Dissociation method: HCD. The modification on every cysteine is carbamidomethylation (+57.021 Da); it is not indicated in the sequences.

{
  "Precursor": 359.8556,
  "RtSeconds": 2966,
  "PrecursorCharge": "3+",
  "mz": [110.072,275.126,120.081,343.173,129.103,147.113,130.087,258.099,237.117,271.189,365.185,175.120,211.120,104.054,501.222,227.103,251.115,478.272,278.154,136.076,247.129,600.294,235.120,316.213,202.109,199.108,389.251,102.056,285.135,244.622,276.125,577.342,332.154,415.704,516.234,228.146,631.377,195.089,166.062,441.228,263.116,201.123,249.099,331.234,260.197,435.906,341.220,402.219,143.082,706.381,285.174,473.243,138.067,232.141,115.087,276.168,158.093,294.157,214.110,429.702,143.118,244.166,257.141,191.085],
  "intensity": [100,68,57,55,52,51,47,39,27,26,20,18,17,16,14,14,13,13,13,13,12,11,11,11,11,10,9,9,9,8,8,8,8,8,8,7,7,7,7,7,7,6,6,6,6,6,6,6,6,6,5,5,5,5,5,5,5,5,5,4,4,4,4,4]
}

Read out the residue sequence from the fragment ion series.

The 3+ precursor at m/z 359.8556 corresponds to a neutral mass of 1076.545 Da.

The y-ion series, read from the C-terminus, with a start of 19.018 (water plus a proton):
y1 147.113: +128.095 = K
y2 278.154: +131.041 = M
y3 365.185: +87.031 = S
y4 478.272: +113.087 = L/I
y5 577.342: +99.070 = V
y6 706.381: +129.039 = a mass that would fit E
Final y -> MH+: 371.17 = an unassigned stretch

b ions in order from the N-terminus, measured from a proton (1.007):
b2 275.126: +274.119 = a mass that would fit H + H
b4 501.222: +226.096 = a gap that could be E + P
b5 600.294: +99.072 = V

b 275.126 plus y 706.381 differs from the neutral mass plus two protons by 97.05 = P

Reading, N- to C-terminus: (274.119 Da)P(129.039 Da)VLSMK (unresolved stretches are given as masses). Mass does not tell L from I, so L stands for either.

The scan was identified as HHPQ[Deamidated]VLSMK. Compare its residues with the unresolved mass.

The gap of 274.119 is HH, calculated 274.118.
The gap of 129.039 is Q[Deamidated], calculated 129.043.
Peptide mass: 1076.544 Da (calculated).

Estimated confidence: secure, 99%
Peaks accounted for:
110.072,imm(H)
275.126,b2
129.103,y1-H2O
147.113,y1
130.087,y1-NH3
365.185,y3
104.054,imm(M)
501.222,b4
227.103,internal PQ[Deamidated]
251.115,b4^2+
478.272,y4
278.154,y2
247.129,a2
600.294,b5
235.120,internal HP
199.108,internal PQ[Deamidated]-CO
577.342,y5
201.123,internal LS
402.219,y7^2+
706.381,y6
138.067,b2^2+